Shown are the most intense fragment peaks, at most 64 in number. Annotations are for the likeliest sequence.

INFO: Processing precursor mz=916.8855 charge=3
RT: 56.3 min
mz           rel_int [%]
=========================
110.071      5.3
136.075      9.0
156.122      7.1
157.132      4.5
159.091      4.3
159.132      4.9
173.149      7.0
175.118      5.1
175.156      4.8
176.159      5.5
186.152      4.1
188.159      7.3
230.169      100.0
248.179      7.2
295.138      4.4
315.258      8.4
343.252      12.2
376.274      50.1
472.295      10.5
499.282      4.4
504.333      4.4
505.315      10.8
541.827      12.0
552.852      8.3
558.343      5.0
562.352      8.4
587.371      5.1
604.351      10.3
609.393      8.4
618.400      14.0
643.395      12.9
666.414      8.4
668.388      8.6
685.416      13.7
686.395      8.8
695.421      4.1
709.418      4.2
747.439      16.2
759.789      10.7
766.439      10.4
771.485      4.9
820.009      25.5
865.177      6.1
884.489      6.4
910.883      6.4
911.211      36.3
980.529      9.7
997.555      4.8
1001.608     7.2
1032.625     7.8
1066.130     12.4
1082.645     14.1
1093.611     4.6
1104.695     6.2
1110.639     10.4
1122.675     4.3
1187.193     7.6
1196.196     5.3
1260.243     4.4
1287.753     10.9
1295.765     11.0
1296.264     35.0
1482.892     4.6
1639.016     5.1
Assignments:
230.169,tag ion
376.274,y1
911.211,parent-NH3^3+
820.009,y10^2+
747.439,y4
1082.645,a9
618.400,y3
685.416,b4
1066.130,b16^2+
343.252,b1
505.315,y2
759.789,y17^3+
472.295,b2
766.439,b13^2+
1110.639,b9
604.351,b10^2+
980.529,b8-NH3
668.388,b4-NH3
666.414,y7^2+
315.258,a1
609.393,y6^2+
552.852,y5^2+
1032.625,y15^2+
1187.193,b18^2+
1001.608,b15^2+
910.883,parent-H2O^3+
1104.695,y5
1639.016,y10
771.485,y9^2+
997.555,b8
1093.611,b9-NH3
499.282,b8^2+
1122.675,b17^2+
709.418,b12^2+
Top hit: [TMT6plex]-IEGRPGASLPPLNLK[TMT6plex]ELEK[TMT6plex]
Reliability: secure, 99%
Close rivals: none in contention
Mods: a TMT 6/10/11-plex tag on the N-terminus, a TMT 6/10/11-plex tag on K15 and a TMT 6/10/11-plex tag on K19 | Formula: C116[13C]12H217N28[15N]3O34 | Monoisotopic mass: 2747.6518 Da | Matched intensity: 68% | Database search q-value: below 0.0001 | Observed mass: 2747.635 Da | Residues the ladder does not order: G3-R4, P5-S8, P11-L12

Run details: Organism of origin: Mus musculus. Sample details: material: CD4+ T cell blasts; extract: streptavidin affinity purification; mixed: p110δ-AviTag vs control pull-down, unstimulated vs TCR-stimulated. Digestion was done with trypsin. Spectra were recorded on Q Exactive Plus using HCD fragmentation.